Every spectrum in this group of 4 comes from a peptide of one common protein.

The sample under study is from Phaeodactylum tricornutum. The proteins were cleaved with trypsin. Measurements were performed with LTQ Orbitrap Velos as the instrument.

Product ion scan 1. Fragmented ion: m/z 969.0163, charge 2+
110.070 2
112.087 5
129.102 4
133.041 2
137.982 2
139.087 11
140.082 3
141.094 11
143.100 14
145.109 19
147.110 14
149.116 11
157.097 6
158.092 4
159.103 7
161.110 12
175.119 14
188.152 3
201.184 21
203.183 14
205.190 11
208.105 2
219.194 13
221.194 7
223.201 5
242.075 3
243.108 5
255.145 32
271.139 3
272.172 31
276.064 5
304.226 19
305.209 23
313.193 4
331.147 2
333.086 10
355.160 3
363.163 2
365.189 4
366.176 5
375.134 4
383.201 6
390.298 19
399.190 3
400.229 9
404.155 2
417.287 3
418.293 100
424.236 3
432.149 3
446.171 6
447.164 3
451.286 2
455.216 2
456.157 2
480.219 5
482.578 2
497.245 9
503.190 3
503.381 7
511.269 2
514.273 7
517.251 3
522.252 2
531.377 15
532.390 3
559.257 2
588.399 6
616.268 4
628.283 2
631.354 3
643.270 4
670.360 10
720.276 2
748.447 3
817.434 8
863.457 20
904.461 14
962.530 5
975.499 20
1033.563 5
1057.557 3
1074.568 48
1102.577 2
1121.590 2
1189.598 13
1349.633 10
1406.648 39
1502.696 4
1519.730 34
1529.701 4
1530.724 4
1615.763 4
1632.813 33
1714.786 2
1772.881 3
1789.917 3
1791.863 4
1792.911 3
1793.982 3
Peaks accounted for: 112.087 (imm R-NH3), 129.102 (internal GV-CO), 157.097 (internal GV), 158.092 (y1-NH3), 175.119 (y1), 243.108 (internal NQ), 255.145 (y2-NH3), 271.139 (internal GVN), 272.172 (y2), 276.064 (internal C[+57.0215]D), 333.086 (internal GC[+57.0215]D), 363.163 (internal ASFG), 375.134 (internal C[+57.0215]DV), 383.201 (y3-NH3), 390.298 (a1), 400.229 (y3), 418.293 (b1), 446.171 (internal LGC[+57.0215]D), 497.245 (y4-NH3), 503.381 (a2), 514.273 (y4), 531.377 (b2), 588.399 (b3), 670.360 (y6), 817.434 (y7), 863.457 (b5), 904.461 (y8), 962.530 (b6), 975.499 (y9), 1033.563 (b7), 1074.568 (y10), 1102.577 (b8-H2O), 1189.598 (y11), 1349.633 (y12), 1406.648 (y13), 1502.696 (y14-NH3), 1519.730 (y14)
Peptide candidates:
  [+304.2054]-LLGC[+57.0215]DVASFGVNQPR (confidence 0.99)

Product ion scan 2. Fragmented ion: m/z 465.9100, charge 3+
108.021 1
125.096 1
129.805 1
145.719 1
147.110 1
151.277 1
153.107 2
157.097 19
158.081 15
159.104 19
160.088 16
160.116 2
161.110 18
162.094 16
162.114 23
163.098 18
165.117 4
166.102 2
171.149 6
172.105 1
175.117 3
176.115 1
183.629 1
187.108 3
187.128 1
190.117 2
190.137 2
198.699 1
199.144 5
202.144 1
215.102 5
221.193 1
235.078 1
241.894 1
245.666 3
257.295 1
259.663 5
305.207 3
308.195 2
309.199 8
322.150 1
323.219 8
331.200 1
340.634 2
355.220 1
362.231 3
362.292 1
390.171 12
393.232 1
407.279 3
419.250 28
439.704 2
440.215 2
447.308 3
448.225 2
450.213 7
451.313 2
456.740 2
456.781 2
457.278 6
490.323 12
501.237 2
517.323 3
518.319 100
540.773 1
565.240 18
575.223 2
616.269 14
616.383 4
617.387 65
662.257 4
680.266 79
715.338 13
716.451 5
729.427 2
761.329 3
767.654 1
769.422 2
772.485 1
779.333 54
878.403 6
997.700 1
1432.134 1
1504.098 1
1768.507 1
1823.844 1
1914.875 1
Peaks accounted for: 157.097 (internal GV), 171.149 (internal VV-CO), 175.117 (y1), 187.108 (internal VD-CO), 199.144 (internal VV), 215.102 (internal VD), 322.150 (y2), 340.634 (y5^2), 362.231 (b1), 390.171 (y6^2), 419.250 (b2), 439.704 (y7^2), 450.213 (y3), 490.323 (a3), 501.237 (y4-CH4SO), 518.319 (b3), 565.240 (y4), 617.387 (b4), 662.257 (y5-H2O), 680.266 (y5), 716.451 (b5), 761.329 (y6-H2O), 779.333 (y6), 878.403 (y7)
Peptide candidates:
  [+304.2054]-GGVVVDDQM[+15.9949]R (confidence 0.99)

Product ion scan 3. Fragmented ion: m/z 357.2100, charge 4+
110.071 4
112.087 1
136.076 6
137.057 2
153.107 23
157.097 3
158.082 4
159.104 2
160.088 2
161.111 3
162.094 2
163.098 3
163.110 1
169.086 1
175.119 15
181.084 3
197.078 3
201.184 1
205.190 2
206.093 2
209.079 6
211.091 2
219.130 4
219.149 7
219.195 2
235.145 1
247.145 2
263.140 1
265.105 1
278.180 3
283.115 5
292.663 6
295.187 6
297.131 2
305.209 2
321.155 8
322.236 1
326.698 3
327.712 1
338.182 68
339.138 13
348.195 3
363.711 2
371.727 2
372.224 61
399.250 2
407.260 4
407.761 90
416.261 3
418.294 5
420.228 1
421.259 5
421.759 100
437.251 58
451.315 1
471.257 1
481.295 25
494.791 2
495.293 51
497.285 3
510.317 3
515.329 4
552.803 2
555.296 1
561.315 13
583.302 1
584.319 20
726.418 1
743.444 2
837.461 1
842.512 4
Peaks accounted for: 112.087 (imm R-NH3), 136.076 (imm Y), 157.097 (internal GV), 175.119 (y1), 219.130 (y3^2), 219.149 (internal VF-CO), 235.145 (internal VY-CO), 247.145 (internal VF), 263.140 (internal VY), 292.663 (y4^2), 295.187 (b2^2), 321.155 (y2-NH3), 338.182 (y2), 363.711 (b4-NH3^2), 372.224 (b4^2), 420.228 (y3-NH3), 421.759 (b5^2), 437.251 (y3), 495.293 (b6^2), 497.285 (y8^2), 584.319 (y4), 726.418 (b4-NH3), 743.444 (b4), 837.461 (y7), 842.512 (b5)
Peptide candidates:
  [+304.2054]-QRPGVFVYR (confidence 0.99)

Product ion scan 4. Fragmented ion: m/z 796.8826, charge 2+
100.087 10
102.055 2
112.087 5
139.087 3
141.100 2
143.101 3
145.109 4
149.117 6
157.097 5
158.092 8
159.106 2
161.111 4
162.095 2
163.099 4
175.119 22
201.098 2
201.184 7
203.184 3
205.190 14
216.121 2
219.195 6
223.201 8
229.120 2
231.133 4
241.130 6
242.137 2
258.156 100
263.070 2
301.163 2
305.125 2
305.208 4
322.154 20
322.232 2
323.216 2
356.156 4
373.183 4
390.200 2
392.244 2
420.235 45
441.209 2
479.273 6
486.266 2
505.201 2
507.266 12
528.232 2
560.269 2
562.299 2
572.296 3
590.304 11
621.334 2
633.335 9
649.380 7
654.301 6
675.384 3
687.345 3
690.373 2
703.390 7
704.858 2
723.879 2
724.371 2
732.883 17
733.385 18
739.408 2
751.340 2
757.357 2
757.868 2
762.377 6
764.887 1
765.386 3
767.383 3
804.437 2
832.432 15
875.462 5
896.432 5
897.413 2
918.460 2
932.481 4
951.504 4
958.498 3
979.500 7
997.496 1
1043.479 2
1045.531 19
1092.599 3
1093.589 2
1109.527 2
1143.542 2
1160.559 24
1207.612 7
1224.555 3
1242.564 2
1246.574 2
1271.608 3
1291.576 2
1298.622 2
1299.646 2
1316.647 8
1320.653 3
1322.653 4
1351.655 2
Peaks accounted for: 102.055 (imm E), 112.087 (imm R-NH3), 158.092 (y1-NH3), 175.119 (y1), 258.156 (y2-CH4SO), 305.125 (y2-NH3), 305.208 (tag ion), 322.154 (y2), 373.183 (y3-CH4SO), 390.200 (internal IEF), 392.244 (a1), 420.235 (b1), 479.273 (a2), 486.266 (y4-CH4SO), 507.266 (b2), 590.304 (b3-CH4SO), 633.335 (y5-CH4SO), 654.301 (b3), 703.390 (b4-CH4SO), 762.377 (y6-CH4SO), 767.383 (b4), 832.432 (b5-CH4SO), 875.462 (y7-CH4SO), 896.432 (b5), 979.500 (b6-CH4SO), 1043.479 (b6), 1109.527 (y9-CH4SO), 1207.612 (b8-CH4SO), 1271.608 (b8)
Peptide candidates:
  [+304.2054]-DSM[+15.9949]IEFIDM[+15.9949]R (confidence 0.99)

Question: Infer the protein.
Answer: Pyridine nucleotide-disulfide oxidoreductase domain-containing protein 1 (PTTT1_LOCUS9729, A0A8J9TG59).

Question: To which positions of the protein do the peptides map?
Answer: QRPGVFVYR (133-141), GGVVVDDQMR (283-292), LLGCDVASFGVNQPR (358-372), DSMIEFIDMR (870-879).

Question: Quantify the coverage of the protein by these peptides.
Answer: The protein has 885 residues and they cover 44 of them (5%).